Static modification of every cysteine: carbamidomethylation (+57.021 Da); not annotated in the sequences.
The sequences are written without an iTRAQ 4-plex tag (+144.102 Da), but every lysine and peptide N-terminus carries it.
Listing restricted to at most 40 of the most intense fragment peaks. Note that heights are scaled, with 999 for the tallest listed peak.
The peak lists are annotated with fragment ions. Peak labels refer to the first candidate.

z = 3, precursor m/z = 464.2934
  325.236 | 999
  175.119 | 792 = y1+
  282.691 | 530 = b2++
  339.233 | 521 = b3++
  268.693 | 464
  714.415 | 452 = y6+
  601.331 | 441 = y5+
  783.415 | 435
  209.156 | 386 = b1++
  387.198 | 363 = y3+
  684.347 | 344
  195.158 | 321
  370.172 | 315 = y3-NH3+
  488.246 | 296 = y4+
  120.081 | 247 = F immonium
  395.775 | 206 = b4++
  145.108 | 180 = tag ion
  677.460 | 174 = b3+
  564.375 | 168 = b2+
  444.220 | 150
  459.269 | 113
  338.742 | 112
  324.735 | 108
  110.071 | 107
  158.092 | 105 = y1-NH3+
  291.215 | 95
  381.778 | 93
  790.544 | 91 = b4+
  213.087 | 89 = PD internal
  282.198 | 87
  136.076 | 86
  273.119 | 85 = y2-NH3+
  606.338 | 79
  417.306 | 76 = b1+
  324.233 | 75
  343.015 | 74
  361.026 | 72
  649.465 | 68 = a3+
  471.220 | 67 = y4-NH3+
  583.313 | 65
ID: KFILLTPDR
Confidence: very high, 99%
Molecular formula: C60[13C]6H111N15[15N]2O15 | Intensity explained: 59% | Source protein: CKLF-like MARVEL transmembrane domain-containing protein 2B (Cmtm2b, Q9DAC0) | Order taken from the database: P7-D8

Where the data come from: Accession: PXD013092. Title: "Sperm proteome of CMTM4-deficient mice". Source species: Mus musculus. Recorded for this sample: material: sperm; itraq mix: Cmtm4 knockout and wild type. The peptides come from proteins digested with trypsin. These spectra were measured on Q Exactive.